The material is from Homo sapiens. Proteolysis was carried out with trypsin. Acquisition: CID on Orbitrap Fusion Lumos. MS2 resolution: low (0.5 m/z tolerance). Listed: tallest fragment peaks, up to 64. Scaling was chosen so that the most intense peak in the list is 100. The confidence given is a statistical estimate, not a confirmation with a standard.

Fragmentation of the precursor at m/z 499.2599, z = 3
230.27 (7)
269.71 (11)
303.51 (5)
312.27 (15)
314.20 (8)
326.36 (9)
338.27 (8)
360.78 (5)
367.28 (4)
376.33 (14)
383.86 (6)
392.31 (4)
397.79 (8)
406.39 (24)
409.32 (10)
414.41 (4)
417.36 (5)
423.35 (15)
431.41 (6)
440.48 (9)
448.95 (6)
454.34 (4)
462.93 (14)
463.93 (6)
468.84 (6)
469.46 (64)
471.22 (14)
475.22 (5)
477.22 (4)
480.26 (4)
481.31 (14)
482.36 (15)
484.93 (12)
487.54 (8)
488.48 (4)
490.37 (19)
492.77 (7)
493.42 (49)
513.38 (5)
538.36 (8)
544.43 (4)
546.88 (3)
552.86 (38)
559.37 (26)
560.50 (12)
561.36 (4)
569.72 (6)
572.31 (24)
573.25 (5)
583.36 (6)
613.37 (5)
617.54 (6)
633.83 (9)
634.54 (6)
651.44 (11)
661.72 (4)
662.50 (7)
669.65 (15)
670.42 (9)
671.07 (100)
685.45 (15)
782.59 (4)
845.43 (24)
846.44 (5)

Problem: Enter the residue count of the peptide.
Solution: Residue count: 10.

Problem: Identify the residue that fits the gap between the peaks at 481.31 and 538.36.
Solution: Measured gap 57.05 versus residue mass 57.02: a match to glycine (G).

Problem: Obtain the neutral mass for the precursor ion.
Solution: A neutral mass of 1494.758 Da follows from (m/z − 1.00728) × 3.

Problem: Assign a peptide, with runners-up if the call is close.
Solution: [TMT6plex]-HNGIC[Carbamidomethyl]IYFSR
Reliability: secure, 99%

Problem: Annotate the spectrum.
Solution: 493.42 -> p-H2O+++, 845.43 -> y6, 572.31 -> y4, 406.39 -> b5++, 685.45 -> y5, 423.35 -> y6++, 481.31 -> b2, 462.93 -> b6++, 651.44 -> b4, 269.71 -> b3++, 409.32 -> y3, 326.36 -> b4++, 538.36 -> b3, 573.25 -> y4 M+1, 846.44 -> y6 M+1, 367.28 -> b1, 544.43 -> b7++

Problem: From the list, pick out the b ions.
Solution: b1, b2, b3, b4, b5, b6 and b7.

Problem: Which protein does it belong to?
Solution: Nuclear pore complex protein Nup155 (NUP155, O75694), residues 663 to 672.

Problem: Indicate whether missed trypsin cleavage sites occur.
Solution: No.